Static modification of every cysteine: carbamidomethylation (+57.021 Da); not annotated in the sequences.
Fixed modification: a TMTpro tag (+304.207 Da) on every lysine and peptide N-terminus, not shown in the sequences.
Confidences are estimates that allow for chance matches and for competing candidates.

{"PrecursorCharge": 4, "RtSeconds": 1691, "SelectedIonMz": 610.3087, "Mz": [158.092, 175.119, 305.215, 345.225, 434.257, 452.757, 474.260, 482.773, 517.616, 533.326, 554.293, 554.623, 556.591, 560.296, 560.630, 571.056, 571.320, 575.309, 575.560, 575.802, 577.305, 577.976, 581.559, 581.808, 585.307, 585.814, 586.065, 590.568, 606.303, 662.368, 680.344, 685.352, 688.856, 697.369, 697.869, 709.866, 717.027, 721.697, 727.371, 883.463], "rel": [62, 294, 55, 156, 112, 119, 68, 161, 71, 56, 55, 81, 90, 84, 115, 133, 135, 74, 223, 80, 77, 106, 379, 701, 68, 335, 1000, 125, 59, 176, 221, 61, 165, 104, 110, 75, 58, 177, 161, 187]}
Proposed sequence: EVEERS[Phospho]RERPSQPEGLR - strong or EVEERSRERPS[Phospho]QPEGLR - very weak
These differ only in where the modification sits.
Elemental formula: C91[13C]7H166N31[15N]2O37P; Monoisotopic mass: 2437.2036 Da; Error: +0.9 ppm; Backbone bonds with an ion: 7 of 16; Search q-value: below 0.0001; Neutral mass: 2437.206 Da
Interpreted peaks under the best match: y1-NH3+ at 158.092 | y1+ at 175.119 | cleaved tag at 305.215 | y3+ at 345.225 | b1+ at 434.257 | b2+ at 533.326 | y5-NH3+ at 554.293 | y5+ at 571.320 | y10-H2O++ at 575.802 | parent-H3PO4++++ at 585.814 | b3+ at 662.368 | y12-H3PO4++ at 697.369 | y12-H3PO4++ isotope at 697.869 | y8+ at 883.463

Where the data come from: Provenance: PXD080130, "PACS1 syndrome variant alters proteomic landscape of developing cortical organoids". The sample was taken from Homo sapiens. Sample details: material: cortical organoids. The proteins were cleaved with trypsin. Data were collected with HCD fragmentation on Orbitrap Fusion Lumos.